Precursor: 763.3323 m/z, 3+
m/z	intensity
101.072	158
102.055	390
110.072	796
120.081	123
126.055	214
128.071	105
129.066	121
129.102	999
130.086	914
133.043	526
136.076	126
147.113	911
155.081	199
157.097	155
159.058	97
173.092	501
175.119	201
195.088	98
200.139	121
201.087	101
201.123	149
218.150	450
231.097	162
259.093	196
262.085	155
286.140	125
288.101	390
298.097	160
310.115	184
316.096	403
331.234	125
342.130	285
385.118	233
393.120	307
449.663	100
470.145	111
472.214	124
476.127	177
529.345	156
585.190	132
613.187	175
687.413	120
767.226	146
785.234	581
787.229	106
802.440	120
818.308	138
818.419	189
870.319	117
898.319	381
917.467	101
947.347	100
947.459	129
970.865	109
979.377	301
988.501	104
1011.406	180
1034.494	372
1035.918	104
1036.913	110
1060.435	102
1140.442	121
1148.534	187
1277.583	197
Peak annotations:
147.113: y(1) +K
218.150: y(2) +A
331.234: y(3) +L
687.413: y(6) +RAE
802.440: y(7) +D
917.467: y(8) +D
988.501: y(9) +A
1148.534: y(10) +C[Carbamidomethyl]
1277.583: y(11) +E
316.096: b(2) +[Delta:H(2)C(2)]-EC[Carbamidomethyl]
476.127: b(3) +C[Carbamidomethyl]
613.187: b(4) +H
785.234: b(6) +GD
393.120: b(6)²⁺
898.319: b(7) +L
449.663: b(7)²⁺
1011.406: b(8) +L
1140.442: b(9) +E
979.377: b(16)²⁺
1035.918: b(17)²⁺ +L
129.102: y(1)-H2O
130.086: y(1)-NH3
200.139: y(2)-H2O
201.123: y(2)-NH3
767.226: b(6)-H2O
970.865: b(16)-NH3²⁺
128.071: a(1)
288.101: a(2)
585.190: a(4)
870.319: a(7)
173.092: int. AE-CO
195.088: int. HG
201.087: int. AE
286.140: int. GDL
298.097: int. C[Carbamidomethyl]H
310.115: int. HGD
470.145: int. C[Carbamidomethyl]HGD
472.214: int. DRAE
102.055: Imm-E
110.072: Imm-H
133.043: Imm-C(cam)
Rank 1: [Delta:H(2)C(2)]-EC[Carbamidomethyl]C[Carbamidomethyl]HGDLLEC[Carbamidomethyl]ADDRAELAK
Conf.: 90%
Theoretical neutral mass: 2286.9668 Da
Precursor mass error: +3.6 ppm
Intensity explained: 75%
Bonds covered: 14 of 18
Protein match: Albumin (Alb, P02770)
Protein positions: 268-286
Species: Rattus norvegicus
Order taken from the database: E1-C2, G5-D6, R14-E16

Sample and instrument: Material from Rattus norvegicus was analysed. Sample conditions: method: nanoLC-MS/MS, data-dependent acquisition, label-free. The digest was prepared with trypsin.